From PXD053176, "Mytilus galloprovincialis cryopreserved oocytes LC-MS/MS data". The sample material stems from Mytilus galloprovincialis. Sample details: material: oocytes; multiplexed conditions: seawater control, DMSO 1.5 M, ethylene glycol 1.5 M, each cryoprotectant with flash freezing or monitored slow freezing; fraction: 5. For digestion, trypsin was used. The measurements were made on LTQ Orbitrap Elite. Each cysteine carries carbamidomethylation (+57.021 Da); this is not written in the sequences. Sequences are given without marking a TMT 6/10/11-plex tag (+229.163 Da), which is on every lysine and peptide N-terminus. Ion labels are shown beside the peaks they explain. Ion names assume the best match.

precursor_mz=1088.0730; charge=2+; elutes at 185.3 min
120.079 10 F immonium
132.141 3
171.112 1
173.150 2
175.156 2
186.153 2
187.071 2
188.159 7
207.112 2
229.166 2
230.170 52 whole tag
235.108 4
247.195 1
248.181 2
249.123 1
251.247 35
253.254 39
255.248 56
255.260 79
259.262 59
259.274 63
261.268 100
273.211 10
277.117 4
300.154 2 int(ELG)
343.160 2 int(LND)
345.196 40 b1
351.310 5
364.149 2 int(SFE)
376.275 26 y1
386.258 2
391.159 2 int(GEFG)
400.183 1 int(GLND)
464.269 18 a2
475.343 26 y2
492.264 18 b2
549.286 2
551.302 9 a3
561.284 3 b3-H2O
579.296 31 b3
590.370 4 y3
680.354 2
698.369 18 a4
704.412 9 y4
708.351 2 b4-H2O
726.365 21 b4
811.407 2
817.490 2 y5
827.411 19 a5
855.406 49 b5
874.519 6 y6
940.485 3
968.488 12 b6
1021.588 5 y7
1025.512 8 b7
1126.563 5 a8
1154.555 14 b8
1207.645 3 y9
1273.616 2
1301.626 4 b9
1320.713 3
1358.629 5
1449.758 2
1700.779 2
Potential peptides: {"DFSFELGEFGLNDVK": 0.99}
Mods: only the fixed ones | Elemental formula: C95[13C]8H153N19[15N]2O30 | Bond coverage: 14 of 14 | Source protein: Protein disulfide-isomerase (MGAL_10B041861, A0A8B6G1S8) | Residues: 294-308 | Species: Mytilus galloprovincialis | Observed mass: 2174.131 Da